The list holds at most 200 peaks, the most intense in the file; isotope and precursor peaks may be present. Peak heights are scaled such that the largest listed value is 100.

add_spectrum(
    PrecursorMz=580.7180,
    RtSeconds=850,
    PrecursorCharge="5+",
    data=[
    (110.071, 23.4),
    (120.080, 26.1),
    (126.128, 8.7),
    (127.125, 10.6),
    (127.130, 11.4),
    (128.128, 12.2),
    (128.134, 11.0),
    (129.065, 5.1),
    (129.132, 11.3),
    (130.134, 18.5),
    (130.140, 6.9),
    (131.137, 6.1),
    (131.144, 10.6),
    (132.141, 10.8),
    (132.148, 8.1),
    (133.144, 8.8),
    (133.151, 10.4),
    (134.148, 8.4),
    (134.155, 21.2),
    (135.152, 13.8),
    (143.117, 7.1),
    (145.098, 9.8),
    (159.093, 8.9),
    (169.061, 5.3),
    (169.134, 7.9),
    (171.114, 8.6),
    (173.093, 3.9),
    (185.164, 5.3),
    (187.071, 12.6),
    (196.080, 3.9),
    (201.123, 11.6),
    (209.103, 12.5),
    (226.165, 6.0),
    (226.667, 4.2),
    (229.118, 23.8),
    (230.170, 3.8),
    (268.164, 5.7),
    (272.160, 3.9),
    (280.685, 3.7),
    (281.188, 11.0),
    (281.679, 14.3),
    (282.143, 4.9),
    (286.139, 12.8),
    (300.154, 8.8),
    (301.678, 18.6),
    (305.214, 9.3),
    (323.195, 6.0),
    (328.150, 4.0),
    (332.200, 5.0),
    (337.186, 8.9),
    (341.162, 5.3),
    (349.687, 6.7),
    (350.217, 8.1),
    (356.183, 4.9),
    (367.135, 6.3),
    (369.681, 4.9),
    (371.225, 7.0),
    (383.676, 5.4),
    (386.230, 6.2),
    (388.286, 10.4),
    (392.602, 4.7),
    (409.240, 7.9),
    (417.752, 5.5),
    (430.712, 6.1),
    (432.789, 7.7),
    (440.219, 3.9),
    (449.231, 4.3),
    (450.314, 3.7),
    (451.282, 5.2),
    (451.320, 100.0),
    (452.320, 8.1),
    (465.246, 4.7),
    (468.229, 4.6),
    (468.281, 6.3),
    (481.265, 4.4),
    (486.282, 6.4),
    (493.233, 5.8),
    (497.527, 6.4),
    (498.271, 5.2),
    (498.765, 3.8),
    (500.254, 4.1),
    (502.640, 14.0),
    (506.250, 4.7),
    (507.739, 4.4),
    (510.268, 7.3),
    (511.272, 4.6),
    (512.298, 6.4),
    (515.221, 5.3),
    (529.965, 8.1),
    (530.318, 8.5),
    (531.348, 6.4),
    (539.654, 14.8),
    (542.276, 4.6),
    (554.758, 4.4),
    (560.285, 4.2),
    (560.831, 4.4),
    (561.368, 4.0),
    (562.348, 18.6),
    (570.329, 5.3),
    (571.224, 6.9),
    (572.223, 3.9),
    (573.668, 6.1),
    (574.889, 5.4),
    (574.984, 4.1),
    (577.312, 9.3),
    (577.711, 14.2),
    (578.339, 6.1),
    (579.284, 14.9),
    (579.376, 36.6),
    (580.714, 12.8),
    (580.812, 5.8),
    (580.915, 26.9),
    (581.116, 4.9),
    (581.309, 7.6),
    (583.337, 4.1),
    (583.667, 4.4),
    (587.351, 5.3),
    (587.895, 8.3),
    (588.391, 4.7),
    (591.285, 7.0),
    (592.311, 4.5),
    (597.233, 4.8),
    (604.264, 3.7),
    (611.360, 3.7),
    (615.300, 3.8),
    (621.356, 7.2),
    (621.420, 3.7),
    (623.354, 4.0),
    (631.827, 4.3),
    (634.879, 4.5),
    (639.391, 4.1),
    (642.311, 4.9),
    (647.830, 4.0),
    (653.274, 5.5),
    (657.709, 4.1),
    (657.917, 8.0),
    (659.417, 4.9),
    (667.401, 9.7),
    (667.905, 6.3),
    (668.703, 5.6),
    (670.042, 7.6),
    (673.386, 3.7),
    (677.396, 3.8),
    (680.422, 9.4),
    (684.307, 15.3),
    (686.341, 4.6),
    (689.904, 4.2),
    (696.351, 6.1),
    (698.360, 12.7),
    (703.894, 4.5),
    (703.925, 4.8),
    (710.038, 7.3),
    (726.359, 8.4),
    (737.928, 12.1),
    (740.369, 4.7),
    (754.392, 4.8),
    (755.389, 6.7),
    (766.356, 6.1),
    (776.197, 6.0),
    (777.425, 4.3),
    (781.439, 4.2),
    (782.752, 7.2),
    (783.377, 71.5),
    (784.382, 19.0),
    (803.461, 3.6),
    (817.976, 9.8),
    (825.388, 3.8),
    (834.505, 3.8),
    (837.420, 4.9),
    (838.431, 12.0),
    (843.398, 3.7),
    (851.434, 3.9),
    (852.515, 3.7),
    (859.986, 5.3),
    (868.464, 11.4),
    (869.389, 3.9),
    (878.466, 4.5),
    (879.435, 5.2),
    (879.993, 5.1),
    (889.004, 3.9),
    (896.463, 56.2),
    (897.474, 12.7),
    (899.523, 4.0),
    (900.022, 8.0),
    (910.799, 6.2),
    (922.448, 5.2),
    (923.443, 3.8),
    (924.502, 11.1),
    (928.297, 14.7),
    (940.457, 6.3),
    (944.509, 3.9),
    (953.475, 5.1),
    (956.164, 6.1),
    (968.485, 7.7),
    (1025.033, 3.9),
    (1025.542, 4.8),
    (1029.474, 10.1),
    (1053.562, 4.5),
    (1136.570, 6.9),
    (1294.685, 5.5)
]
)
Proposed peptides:
1. VIHDNFGIVEGLMTTVHAITATQK[TMTpro]: 90%
Monoisotopic mass: 2898.5598 Da; Mass error: -2.1 ppm; Explained intensity: 51%; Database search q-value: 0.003; Organism: Homo sapiens; Precursor neutral mass: 2898.554 Da; Residues the ladder does not order: V1-H3, N5-F6, E10-G11, T14-V16, H17-I19, T20-A21, T22-Q23
Fragment ions: 451.320 = y_1 | 226.165 = y_1(2+) | 680.422 = y_3 | 852.515 = y_5 | 587.351 = y_8(2+) | 737.928 = y_11(2+) | 803.461 = y_12(2+) | 859.986 = y_13(2+) | 573.668 = y_13(3+) | 668.703 = y_16(3+) | 350.217 = b_3 | 465.246 = b_4 | 726.359 = b_6 | 783.377 = b_7 | 896.463 = b_8 | 498.271 = b_9(2+) | 1294.685 = b_12 | 561.368 = y_2-18 | 562.348 = y_2-17 | 281.679 = y_2-17(2+) | 332.200 = y_3-17(2+) | 834.505 = y_5-18 | 417.752 = y_5-18(2+) | 578.339 = y_8-18(2+) | 879.993 = y_14-17(2+) | 944.509 = y_15-17(2+) | 766.356 = b_7-17 | 383.676 = b_7-17(2+) | 878.466 = b_8-18 | 879.435 = b_8-17 | 440.219 = b_8-17(2+) | 755.389 = b_14-17(2+) | 185.164 = a_2 | 698.360 = a_6 | 868.464 = a_8 | 577.312 = prec-17(5+) | 143.117 = int(GI-28) | 145.098 = int(TA-28) | 169.061 = int(EG-18) | 171.114 = int(GI) | 173.093 = int(TA) | 187.071 = int(EG) | 201.123 = int(TV) | 209.103 = int(HA) | 229.118 = int(VE) | 282.143 = int(EGL-18) | 286.139 = int(VEG) | 300.154 = int(EGL) | 367.135 = int(HDN) | 110.071 = imm(H) | 120.080 = imm(F) | 305.214 = cleaved tag | 126.128 = reporter ion | 127.125 = reporter ion | 127.130 = reporter ion | 128.128 = reporter ion | 128.134 = reporter ion | 129.132 = reporter ion | 130.134 = reporter ion | 130.140 = reporter ion | 131.137 = reporter ion | 131.144 = reporter ion | 132.141 = reporter ion | 132.148 = reporter ion | 133.144 = reporter ion | 133.151 = reporter ion | 134.148 = reporter ion | 134.155 = reporter ion | 135.152 = reporter ion | 452.320 = y_1 13C | 784.382 = b_7 13C | 897.474 = b_8 13C

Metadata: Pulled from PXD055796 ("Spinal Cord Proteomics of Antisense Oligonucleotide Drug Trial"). Organism: Homo sapiens. The sample: run type: fraction series; material: spinal cord tissue; extract: high-pH reversed-phase peptide fraction; fraction: 43. Digestion enzyme: trypsin. Run on Orbitrap Astral, fragmented with HCD.